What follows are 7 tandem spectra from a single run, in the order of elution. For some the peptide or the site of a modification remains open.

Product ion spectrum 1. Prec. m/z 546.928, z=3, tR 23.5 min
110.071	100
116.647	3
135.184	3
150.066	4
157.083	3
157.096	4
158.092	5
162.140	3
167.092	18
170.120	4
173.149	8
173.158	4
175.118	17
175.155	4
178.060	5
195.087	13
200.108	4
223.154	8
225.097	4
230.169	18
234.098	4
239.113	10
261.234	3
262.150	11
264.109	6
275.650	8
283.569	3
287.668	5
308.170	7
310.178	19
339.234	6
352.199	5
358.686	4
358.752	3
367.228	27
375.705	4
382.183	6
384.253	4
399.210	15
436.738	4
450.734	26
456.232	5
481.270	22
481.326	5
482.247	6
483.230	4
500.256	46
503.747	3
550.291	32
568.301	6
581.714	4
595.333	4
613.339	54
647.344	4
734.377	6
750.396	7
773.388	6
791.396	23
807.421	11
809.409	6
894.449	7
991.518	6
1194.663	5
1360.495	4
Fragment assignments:
mz,ion
175.118,y1+
262.150,y2+
399.210,y3+
200.108,y3++
500.256,y4+
613.339,y5+
750.396,y6+
375.705,y6++
807.421,y7+
894.449,y8+
367.228,b1+
481.270,b2+
158.092,y1-NH3+
382.183,y3-NH3+
482.247,y4-H2O+
483.230,y4-NH3+
595.333,y5-H2O+
550.291,b3-H3PO4+
275.650,b3-H3PO4++
647.344,b4-H3PO4+
734.377,b5-H3PO4+
791.396,b6-H3PO4+
339.234,a1+
167.092,internal GH-CO
195.087,internal GH
225.097,internal HS
239.113,internal TH
308.170,internal GHL
352.199,internal HLT
110.071,H immonium
230.169,cleaved tag
Candidate: (+229.16)-HNS(+79.97)PSGHLTHSR (almost certain)
Intensity explained: 73%
Bond coverage: 10 of 11
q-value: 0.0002

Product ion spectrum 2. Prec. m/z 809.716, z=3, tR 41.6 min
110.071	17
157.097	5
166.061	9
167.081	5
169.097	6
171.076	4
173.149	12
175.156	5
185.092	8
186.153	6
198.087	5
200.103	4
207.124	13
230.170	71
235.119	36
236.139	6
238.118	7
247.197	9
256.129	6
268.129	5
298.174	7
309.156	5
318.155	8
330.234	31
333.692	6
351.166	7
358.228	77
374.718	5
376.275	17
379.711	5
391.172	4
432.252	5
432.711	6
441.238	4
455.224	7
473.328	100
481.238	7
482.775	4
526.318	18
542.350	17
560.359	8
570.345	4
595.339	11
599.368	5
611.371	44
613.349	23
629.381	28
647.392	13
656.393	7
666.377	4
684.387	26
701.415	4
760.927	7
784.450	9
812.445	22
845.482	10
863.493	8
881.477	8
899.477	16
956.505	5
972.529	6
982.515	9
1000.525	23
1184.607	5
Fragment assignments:
mz,ion
376.275,y1+
473.328,y2+
432.711,y5++
481.238,y6++
358.228,b1+
526.318,b3+
613.349,b4+
684.387,b5+
812.445,b6+
899.477,b7+
1000.525,b8+
1184.607,b10+
542.350,y3-H3PO4+
629.381,y4-H3PO4+
863.493,y6-H3PO4+
432.252,y6-H3PO4++
595.339,b4-H2O+
666.377,b5-H2O+
982.515,b8-H2O+
330.234,a1+
656.393,a5+
784.450,a6+
972.529,a8+
157.097,internal PS-CO
167.081,internal PS-H2O
169.097,internal PA
185.092,internal PS
200.103,internal AQ
207.124,internal PH-CO
235.119,internal PH
238.118,internal PAS-H2O
256.129,internal PAS
455.224,internal PASAQ
110.071,H immonium
230.170,cleaved tag
Candidate: (+229.16)-QPASAQSTPSTT(+79.97)PHSS(+79.97)PK(+229.16) (less likely); (+229.16)-QPASAQSTPST(+79.97)T(+79.97)PHSSPK(+229.16) (less likely); (+229.16)-QPASAQSTPSTT(+79.97)PHS(+79.97)SPK(+229.16) (less likely); (+229.16)-QPASAQSTPST(+79.97)TPHSS(+79.97)PK(+229.16) (less likely)
Positional isomers that this scan does not fully resolve.

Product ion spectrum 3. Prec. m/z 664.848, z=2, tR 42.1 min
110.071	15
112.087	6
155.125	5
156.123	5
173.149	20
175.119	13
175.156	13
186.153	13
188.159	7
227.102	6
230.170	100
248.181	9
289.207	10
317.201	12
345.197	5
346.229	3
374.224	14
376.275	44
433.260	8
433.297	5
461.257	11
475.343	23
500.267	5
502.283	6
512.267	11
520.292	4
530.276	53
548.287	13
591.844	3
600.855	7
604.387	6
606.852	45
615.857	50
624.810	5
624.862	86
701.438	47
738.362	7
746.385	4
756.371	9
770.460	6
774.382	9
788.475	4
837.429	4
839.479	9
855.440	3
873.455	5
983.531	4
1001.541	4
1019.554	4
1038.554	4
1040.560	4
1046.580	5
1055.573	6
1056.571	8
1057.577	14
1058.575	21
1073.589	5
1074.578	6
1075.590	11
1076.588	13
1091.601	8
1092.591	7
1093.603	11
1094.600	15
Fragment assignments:
mz,ion
376.275,y1+
475.343,y2+
604.387,y3+
701.438,y4+
317.201,b1+
374.224,b2+
461.257,b3+
770.460,y5-H3PO4+
530.276,b4-H3PO4+
756.371,b6-H3PO4+
855.440,b7-H3PO4+
289.207,a1+
346.229,a2+
433.260,a3+
615.857,p-H3PO4++
230.170,cleaved tag
Candidate: (+229.16)-SGSS(+79.97)PEVK(+229.16) (highly likely)
Intensity explained: 45%
Bond coverage: 7 of 7
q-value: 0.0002

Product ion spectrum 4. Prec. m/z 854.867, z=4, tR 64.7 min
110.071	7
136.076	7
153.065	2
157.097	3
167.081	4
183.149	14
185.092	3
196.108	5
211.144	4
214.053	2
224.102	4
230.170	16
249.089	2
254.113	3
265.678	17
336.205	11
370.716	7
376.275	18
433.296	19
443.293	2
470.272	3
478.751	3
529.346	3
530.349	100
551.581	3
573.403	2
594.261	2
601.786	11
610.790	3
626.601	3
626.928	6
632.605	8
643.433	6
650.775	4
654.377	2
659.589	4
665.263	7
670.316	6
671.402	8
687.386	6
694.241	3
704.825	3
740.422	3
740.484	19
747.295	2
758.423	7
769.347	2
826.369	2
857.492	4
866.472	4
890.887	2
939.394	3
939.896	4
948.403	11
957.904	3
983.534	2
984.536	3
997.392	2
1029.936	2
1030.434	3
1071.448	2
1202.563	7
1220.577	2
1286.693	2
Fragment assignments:
mz,ion
376.275,y1+
433.296,y2+
530.349,y3+
265.678,y3++
643.433,y4+
740.484,y5+
443.293,b2+
671.402,b4+
336.205,b4++
650.775,b9++
654.377,b4-NH3+
740.422,b5-H3PO4+
370.716,b5-H3PO4++
478.751,b7-H3PO4++
1202.563,b9-H3PO4+
601.786,b9-H3PO4++
670.316,b10-H3PO4++
997.392,b15-H3PO4++
157.097,internal SP-CO
167.081,internal SP-H2O
183.149,internal PL-CO
185.092,internal SP
211.144,internal PL
249.089,internal TM(+15.99)
110.071,H immonium
136.076,Y immonium
230.170,cleaved tag
Candidate: (+229.16)-GRLDS(+79.97)SEMDHS(+79.97)ENEDYTM(+15.99)SSPLPGK(+229.16) (about even); (+229.16)-GRLDS(+79.97)SEMDHSENEDYTM(+15.99)SS(+79.97)PLPGK(+229.16) (less likely); (+229.16)-GRLDSS(+79.97)EMDHS(+79.97)ENEDYTM(+15.99)SSPLPGK(+229.16) (less likely)
Positional isomers that this scan does not fully resolve.

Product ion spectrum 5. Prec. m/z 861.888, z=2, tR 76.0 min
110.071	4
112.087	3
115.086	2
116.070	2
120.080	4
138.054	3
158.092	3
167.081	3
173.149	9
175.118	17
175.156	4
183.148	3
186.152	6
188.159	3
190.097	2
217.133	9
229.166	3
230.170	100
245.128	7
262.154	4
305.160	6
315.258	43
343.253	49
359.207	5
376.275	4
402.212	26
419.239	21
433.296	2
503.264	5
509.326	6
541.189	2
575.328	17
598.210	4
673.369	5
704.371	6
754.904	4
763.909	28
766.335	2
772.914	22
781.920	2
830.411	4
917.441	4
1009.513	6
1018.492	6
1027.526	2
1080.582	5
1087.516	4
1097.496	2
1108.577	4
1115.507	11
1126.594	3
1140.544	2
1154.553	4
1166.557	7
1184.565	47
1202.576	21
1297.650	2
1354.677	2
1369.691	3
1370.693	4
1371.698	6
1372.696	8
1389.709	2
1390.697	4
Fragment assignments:
mz,ion
175.118,y1+
419.239,y3+
575.328,y5+
704.371,y6+
343.253,b1+
158.092,y1-NH3+
305.160,y2-NH3+
402.212,y3-NH3+
830.411,y8-H3PO4+
917.441,y9-H3PO4+
1018.492,y10-H3PO4+
509.326,b3-H3PO4+
315.258,a1+
112.087,R-NH3 immonium
120.080,F immonium
230.170,cleaved tag
Candidate: (+229.16)-LPS(+79.97)TSGS(+79.97)EGVPFR (more likely than not); (+229.16)-LPS(+79.97)TS(+79.97)GSEGVPFR (less likely); (+229.16)-LPS(+79.97)T(+79.97)SGSEGVPFR (less likely)
Positional isomers that this scan does not fully resolve.

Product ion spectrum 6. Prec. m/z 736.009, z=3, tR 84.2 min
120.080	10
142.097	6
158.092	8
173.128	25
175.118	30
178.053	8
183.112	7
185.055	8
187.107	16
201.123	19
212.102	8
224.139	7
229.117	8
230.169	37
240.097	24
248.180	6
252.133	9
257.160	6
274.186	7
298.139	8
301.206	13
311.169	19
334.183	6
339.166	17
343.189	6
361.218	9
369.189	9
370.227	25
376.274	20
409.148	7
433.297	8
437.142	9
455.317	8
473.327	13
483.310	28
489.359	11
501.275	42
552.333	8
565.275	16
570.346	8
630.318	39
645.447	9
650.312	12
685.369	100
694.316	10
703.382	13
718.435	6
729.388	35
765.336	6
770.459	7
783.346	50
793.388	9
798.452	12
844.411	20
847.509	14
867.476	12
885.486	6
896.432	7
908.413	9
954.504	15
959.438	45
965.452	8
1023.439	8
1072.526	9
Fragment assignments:
mz,ion
175.118,y1+
274.186,y2+
361.218,y3+
565.275,y5+
694.316,y6+
793.388,y7+
908.413,y8+
1023.439,y9+
301.206,b1+
783.346,b5+
896.432,b6+
158.092,y1-NH3+
257.160,y2-NH3+
501.275,y5-CH4SO+
630.318,y6-CH4SO+
729.388,y7-CH4SO+
844.411,y8-CH4SO+
959.438,y9-CH4SO+
1072.526,y10-CH4SO+
370.227,b2-H3PO4+
483.310,b3-H3PO4+
570.346,b4-H3PO4+
650.312,b4-H2O+
685.369,b5-H3PO4+
765.336,b5-H2O+
798.452,b6-H3PO4+
885.486,b7-H3PO4+
965.452,b7-H2O+
230.169,cleaved tag
Candidate: (+229.16)-AS(+79.97)LSDLSSLDDVEGM(+15.99)SVR (almost certain)
Intensity explained: 61%
Bond coverage: 11 of 17

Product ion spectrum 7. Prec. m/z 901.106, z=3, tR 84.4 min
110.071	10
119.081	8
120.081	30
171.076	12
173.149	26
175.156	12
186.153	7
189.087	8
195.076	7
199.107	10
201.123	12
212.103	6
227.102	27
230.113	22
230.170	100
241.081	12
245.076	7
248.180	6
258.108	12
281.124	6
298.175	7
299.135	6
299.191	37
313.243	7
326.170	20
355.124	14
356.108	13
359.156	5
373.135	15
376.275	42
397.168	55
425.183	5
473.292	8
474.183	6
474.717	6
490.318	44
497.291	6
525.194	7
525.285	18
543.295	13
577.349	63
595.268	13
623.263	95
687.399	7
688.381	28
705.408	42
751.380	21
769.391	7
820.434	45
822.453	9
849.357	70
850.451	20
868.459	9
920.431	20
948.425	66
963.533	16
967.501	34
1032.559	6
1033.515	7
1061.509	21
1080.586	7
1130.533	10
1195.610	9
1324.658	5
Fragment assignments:
mz,ion
376.275,y1+
490.318,y2+
577.349,y3+
705.408,y4+
820.434,y5+
967.501,y6+
1080.586,y7+
1195.610,y8+
1324.658,y9+
397.168,b1+
623.263,b3+
849.357,b5+
948.425,b6+
1061.509,b7+
473.292,y2-NH3+
687.399,y4-H2O+
688.381,y4-NH3+
525.285,b3-H3PO4+
751.380,b5-H3PO4+
850.451,b6-H3PO4+
963.533,b7-H3PO4+
1130.533,b8-H2O+
595.268,a3+
920.431,a6+
1033.515,a7+
171.076,internal ST-H2O
189.087,internal ST
199.107,internal PE-CO
201.123,internal LS
212.103,internal TQ-H2O
227.102,internal PE
230.113,internal TQ
245.076,internal ED
258.108,internal QE
326.170,internal PEV
355.124,internal QED-H2O
359.156,internal TQE
373.135,internal QED
474.183,internal TQED
120.081,F immonium
230.170,cleaved tag
Candidate: (+229.16)-S(+79.97)PEPEVLSTQEDLFDQSNK(+229.16) (almost certain)
Intensity explained: 82%
Bond coverage: 14 of 18
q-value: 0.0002

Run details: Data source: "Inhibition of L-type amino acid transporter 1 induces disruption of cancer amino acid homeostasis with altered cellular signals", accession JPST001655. This sample is of Homo sapiens origin. Peptides were generated by digestion with trypsin. The mass spectrometer used for acquisition was Q Exactive.